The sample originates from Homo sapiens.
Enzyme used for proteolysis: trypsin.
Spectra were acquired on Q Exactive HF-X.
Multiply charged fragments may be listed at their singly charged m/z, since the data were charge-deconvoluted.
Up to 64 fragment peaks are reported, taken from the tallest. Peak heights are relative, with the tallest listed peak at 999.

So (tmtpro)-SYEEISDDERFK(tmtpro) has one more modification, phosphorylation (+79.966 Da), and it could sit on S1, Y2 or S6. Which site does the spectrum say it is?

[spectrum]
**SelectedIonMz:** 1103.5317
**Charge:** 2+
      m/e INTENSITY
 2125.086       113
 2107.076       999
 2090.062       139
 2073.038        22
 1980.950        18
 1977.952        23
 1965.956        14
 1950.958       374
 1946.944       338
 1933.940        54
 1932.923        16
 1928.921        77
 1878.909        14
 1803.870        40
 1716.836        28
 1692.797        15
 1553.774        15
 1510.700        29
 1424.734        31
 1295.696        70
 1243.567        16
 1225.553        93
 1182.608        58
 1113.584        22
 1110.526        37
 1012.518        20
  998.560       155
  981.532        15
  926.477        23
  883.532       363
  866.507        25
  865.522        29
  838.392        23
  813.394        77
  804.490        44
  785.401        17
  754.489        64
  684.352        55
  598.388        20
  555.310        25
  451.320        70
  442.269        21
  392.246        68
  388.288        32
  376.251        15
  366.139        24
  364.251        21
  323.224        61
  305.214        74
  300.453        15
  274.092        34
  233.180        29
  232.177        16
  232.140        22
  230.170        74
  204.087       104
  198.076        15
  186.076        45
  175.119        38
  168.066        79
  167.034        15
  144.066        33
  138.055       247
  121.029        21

Looking at b2 at 555.310, b3 at 684.352 and b4 at 813.394, the match is with S6, not with Y2. Checked against b1 at 392.246, b3 at 684.352 and b4 at 813.394: S6 fits, no fit for S1. S6 bears the modification, and the peptide is (tmtpro)-SYEEIS(ph)DDERFK(tmtpro).

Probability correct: 0.99
Peak identities:
* 451.32 = y1
* 598.39 = y2
* 754.49 = y3
* 883.53 = y4
* 998.56 = y5
* 1113.58 = y6
* 392.25 = b1
* 555.31 = b2
* 684.35 = b3
* 813.39 = b4
* 926.48 = b5
* 865.52 = y4-H2O
* 866.51 = y4-NH3
* 981.53 = y5-NH3
* 1182.61 = y7-H3PO4
* 1295.70 = y8-H3PO4
* 1424.73 = y9-H3PO4
* 1553.77 = y10-H3PO4
* 1716.84 = y11-H3PO4
* 1110.53 = b7-H3PO4
* 1225.55 = b8-H3PO4
* 1510.70 = b10-H3PO4
* 364.25 = a1
* 785.40 = a4
* 305.21 = whole tag